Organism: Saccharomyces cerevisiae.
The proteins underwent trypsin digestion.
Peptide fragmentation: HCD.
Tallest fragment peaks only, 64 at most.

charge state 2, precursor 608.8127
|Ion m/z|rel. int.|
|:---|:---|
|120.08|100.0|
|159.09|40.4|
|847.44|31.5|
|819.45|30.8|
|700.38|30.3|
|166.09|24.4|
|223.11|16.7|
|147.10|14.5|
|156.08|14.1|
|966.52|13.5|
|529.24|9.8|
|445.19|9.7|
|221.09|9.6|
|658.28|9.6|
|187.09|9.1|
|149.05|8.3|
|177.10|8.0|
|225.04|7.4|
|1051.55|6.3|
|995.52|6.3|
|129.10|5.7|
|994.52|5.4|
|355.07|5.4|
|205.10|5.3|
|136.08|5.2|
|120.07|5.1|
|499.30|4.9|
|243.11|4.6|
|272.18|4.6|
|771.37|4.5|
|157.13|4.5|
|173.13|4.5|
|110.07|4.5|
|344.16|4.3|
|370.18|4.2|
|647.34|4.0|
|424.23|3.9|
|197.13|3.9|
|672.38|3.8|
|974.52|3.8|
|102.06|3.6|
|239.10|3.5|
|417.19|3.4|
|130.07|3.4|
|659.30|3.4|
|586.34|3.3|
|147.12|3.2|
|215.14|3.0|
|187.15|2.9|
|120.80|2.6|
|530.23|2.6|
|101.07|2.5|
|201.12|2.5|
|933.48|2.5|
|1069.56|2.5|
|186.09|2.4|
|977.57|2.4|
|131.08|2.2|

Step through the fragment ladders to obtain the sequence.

The 2+ precursor ion, m/z 608.8127, has neutral mass 1215.611 Da.

In the y series, reading runs from the C-terminus and begins at water plus a proton (19.018):
y1 166.09: +147.07 = F
y2 223.11: +57.02 = G
y3 370.18: +147.07 = F
Gap from the last y ion to MH+: 846.44 = a gap (residues unknown)

b fragments, read from the N-terminus, starting with one proton (1.007):
b? 499.30: +498.29 = a gap (residues unknown)
b? 586.34: +87.04 = S
b? 700.38: +114.04 = N
b? 847.44: +147.06 = F
b? 994.52: +147.08 = F
b? 1051.55: +57.03 = G
What is left from the last b ion to MH+ less water: 147.06 = F

These steps get as far as <498.29>SNFFGF, leaving the gaps open.

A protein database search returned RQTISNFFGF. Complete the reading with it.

RQTI weighs 498.291, for the gap of 498.29.
Peptide mass: 1215.604 Da (calculated).

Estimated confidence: 0.99
Ions assigned: 120.08 imm. F | 847.44 b7 | 819.45 a7 | 700.38 b6 | 166.09 y1 | 223.11 y2 | 966.52 a8 | 1051.55 b9 | 995.52 b8 13C | 994.52 b8 | 205.10 y2-18 | 499.30 b4 | 173.13 internal-IS-28 | 370.18 y3 | 424.23 b7(2+) | 197.13 internal-TI-18 | 672.38 a6 | 586.34 b5 | 215.14 internal-TI | 187.15 internal-TI-28 | 101.07 imm. Q | 201.12 internal-IS